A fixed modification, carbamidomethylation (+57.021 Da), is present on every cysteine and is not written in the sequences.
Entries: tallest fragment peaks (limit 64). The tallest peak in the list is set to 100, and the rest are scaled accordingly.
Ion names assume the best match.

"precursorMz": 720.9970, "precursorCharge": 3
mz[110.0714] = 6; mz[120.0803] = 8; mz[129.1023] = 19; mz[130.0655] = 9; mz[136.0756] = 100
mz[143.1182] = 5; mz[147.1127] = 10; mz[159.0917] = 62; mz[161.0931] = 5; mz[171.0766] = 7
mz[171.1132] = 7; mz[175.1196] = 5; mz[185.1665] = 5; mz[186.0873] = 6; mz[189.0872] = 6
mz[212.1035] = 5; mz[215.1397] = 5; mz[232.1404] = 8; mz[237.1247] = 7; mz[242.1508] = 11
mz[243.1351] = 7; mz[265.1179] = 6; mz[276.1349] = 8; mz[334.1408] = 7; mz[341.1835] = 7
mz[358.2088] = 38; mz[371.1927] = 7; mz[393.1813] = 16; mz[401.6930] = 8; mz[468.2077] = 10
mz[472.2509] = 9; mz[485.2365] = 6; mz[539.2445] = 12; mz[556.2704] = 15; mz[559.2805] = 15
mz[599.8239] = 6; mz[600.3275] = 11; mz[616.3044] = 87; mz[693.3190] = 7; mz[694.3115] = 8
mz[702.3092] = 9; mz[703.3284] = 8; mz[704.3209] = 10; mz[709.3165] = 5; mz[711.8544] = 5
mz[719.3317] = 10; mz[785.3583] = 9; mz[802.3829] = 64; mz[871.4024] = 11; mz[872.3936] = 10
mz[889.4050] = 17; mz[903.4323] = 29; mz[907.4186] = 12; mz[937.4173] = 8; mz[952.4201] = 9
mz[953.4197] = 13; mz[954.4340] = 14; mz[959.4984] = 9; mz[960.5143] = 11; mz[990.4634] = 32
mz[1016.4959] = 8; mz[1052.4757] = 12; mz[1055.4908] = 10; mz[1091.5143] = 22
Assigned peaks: 136.0756 Imm-Y; 616.3044 y(6); 802.3829 y(7); 159.0917 Imm-W; 358.2088 y(3); 990.4634 y(9); 903.4323 y(8); 1091.5143 y(10); 129.1023 y(1)-H2O; 889.4050 b(9)-H2O; 393.1813 y(7)-NH3++; 556.2704 b(6); 559.2805 y(5); 1052.4757 b(10)-H2O; 907.4186 b(9); 539.2445 b(6)-NH3; 242.1508 b(3); 719.3317 b(7); 147.1127 y(1); 468.2077 b(5)-NH3; 472.2509 y(4); 785.3583 y(7)-NH3; 702.3092 b(7)-NH3; 401.6930 y(7)++; 371.1927 b(4); 243.1351 internal LE; 341.1835 y(3)-NH3; 237.1247 internal TY-CO; 171.1132 internal GL; 171.0766 internal ST-H2O; 186.0873 internal NA; 265.1179 internal TY; 189.0872 internal ST; 485.2365 b(5); 212.1035 internal NP; 215.1397 internal LE-CO; 143.1182 internal GL-CO; 161.0931 internal ST-CO
Ranked matches:
1. AGLENAYSTYTSTWGSNPNK, 99%
Mods: none
Precursor error: -3.1 ppm
Measured neutral mass: 2159.969 Da
Residues whose order the peaks leave open: A1-L3, S8-T9, P18-N19

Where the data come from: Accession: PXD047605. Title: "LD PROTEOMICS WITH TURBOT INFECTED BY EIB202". Taxonomy: Scophthalmus maximus. Recorded for this sample: material: liver lipid droplets; time: 48 hours post-injection; treatment: PBS injection (control). Digestion enzyme: trypsin. Note that the data were acquired on Q Exactive HF with HCD fragmentation.